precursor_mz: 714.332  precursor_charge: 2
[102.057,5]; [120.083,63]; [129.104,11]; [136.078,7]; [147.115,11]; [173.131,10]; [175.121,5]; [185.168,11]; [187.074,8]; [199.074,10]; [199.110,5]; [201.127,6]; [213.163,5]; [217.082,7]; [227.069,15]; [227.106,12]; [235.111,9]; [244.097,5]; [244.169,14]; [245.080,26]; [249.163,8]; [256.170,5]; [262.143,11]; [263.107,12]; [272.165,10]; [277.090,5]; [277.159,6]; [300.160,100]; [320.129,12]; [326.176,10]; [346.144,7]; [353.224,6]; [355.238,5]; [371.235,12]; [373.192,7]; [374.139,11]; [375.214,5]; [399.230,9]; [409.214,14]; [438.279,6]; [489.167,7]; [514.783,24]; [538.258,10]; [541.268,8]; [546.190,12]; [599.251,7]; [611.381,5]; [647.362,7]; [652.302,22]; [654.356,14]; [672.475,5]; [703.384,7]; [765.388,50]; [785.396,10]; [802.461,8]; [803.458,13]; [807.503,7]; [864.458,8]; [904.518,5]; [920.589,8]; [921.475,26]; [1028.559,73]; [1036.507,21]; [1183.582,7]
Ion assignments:
ion	m/z
y1 +K	147.115
y2 +D	262.143
y3 +F	409.214
y4 +E	538.258
y5 +N	652.302
y6 +L	765.388
y7 +V	864.458
y8 +G	921.475
y9 +D	1036.507
y10 +F	1183.582
b2 +ED	245.080
y1-H2O	129.104
b2-H2O	227.069
b3-H2O	374.139
b4-H2O	489.167
b5-H2O	546.190
a1	102.057
a2	217.082
FDG internal	320.129
immonium F	120.083
Plausible peptides: {"EDFDGVLNEFDK": 0.99}
Chemical formula: C63H90N14O24; Theoretical neutral mass: 1426.6252 Da; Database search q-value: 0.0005; Taxon: Brochothrix thermosphacta; Precursor neutral mass: 1426.649 Da; Order taken from the database: E1-D2

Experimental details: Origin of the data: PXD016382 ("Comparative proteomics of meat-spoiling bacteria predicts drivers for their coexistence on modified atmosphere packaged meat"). Conditions of this sample: material: bacterial cells; medium: meat simulation medium; time: exponential growth phase. Protein cleavage by trypsin. Measured on Q Exactive HF-X (HCD).